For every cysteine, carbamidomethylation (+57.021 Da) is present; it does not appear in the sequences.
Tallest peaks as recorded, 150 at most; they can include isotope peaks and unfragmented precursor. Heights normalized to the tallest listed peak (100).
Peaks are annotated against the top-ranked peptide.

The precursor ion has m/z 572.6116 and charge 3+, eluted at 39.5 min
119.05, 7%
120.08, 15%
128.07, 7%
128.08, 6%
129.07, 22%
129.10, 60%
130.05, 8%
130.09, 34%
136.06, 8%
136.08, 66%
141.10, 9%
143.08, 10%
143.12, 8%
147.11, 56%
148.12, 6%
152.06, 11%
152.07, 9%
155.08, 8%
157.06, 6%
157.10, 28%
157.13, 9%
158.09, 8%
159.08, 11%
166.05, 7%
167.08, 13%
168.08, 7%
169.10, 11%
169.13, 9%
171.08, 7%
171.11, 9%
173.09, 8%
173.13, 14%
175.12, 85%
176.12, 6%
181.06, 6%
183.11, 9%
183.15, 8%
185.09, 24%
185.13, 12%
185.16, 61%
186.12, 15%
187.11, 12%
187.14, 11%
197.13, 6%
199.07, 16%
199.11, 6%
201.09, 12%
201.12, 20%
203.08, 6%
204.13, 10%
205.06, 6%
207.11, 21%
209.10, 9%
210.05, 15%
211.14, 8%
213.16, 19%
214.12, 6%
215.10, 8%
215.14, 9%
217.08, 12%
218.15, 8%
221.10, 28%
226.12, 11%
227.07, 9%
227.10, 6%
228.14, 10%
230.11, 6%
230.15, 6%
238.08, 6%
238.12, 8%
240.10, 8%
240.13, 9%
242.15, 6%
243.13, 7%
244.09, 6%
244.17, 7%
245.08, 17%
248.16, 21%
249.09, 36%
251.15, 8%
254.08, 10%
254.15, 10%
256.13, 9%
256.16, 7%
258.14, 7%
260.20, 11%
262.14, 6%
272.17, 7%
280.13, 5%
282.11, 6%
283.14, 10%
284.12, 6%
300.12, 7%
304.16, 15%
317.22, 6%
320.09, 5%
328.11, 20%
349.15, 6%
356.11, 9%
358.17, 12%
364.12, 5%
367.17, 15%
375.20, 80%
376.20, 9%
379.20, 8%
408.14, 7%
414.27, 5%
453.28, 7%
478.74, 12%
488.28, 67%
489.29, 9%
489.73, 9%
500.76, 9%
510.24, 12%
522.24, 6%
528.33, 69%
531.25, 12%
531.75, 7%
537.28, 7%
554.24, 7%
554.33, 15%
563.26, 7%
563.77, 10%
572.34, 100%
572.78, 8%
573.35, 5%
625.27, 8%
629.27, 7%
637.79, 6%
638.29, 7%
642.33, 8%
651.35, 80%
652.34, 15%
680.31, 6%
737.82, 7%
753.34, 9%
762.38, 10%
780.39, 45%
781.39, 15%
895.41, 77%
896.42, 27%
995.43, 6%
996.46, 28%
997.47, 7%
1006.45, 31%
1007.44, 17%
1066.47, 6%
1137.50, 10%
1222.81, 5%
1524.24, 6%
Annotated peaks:
147.11 y1 +K
248.16 y2 +T
379.20 y3 +M
510.24 y4 +M
625.27 y5 +D
995.43 y8 +NQQ
1066.47 y9 +A
1137.50 y10 +A
637.79 y11^2 +H
213.16 b2 +LV
129.10 y1-18
130.09 y1-17
230.15 y2-18
629.27 y11-17^2
537.28 b10-18^2
185.16 a2
148.12 y1 M+1
638.29 y11^2 M+1
ID: LVTQHAANQQDMMTK
Match probability: 90%
Molecular formula: C70H118N22O24S2
Calculated mass: 1714.8131 Da
Cleavages seen: 10 of 14
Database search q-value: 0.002
Protein match: MATH domain-containing protein (pqn-87, G2HK03)
Protein's organism: Caenorhabditis elegans
Looks chimeric with: M[Oxidation]TDEYIAER, 2+, precursor 572.26. Ions: y1 175.12, b2 249.09, y2 304.16, b3 364.12, y3 375.20, y4 488.28, y5 651.35, y6 780.39, y7 895.41, y8 996.46

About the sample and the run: Species in the dataset: Caenorhabditis elegans and Homo sapiens. The proteins had been digested by trypsin. Instrument used: Q Exactive HF. Fragmentation used: HCD.